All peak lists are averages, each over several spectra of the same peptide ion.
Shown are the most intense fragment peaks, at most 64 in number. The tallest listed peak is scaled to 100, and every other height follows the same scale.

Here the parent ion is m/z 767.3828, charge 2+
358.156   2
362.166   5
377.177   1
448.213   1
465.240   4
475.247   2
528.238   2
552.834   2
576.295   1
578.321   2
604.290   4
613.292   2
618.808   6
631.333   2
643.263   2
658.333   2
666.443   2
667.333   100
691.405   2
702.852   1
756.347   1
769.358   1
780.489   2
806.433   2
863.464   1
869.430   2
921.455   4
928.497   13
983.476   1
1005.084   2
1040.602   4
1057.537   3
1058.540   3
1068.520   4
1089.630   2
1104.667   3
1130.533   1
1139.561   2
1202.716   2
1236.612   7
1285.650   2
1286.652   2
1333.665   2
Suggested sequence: EAPPAFDDLLGGFGK
Confidence: 99%
Modifications: none; Chemical formula: C71H104N16O22; Monoisotopic mass: 1532.7511 Da; Backbone bonds with an ion: 10 of 14; Order not shown by the fragments: G11-K15
Peaks accounted for:
m/z 465.240: y5
m/z 578.321: y6 +L
m/z 691.405: y7 +L
m/z 806.433: y8 +D
m/z 921.455: y9 +D
m/z 1068.520: y10 +F
m/z 1139.561: y11 +A
m/z 1236.612: y12 +P
m/z 618.808: y12²⁺
m/z 1333.665: y13 +P
m/z 667.333: y13²⁺
m/z 702.852: y14²⁺ +A
m/z 613.292: b6
m/z 658.333: y13-H2O²⁺
m/z 377.177: b4-H2O
m/z 448.213: b5-H2O
m/z 528.238: internal PPAFD
m/z 643.263: internal PPAFDD

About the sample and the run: Sample species: Zea mays. Frag. method: CID.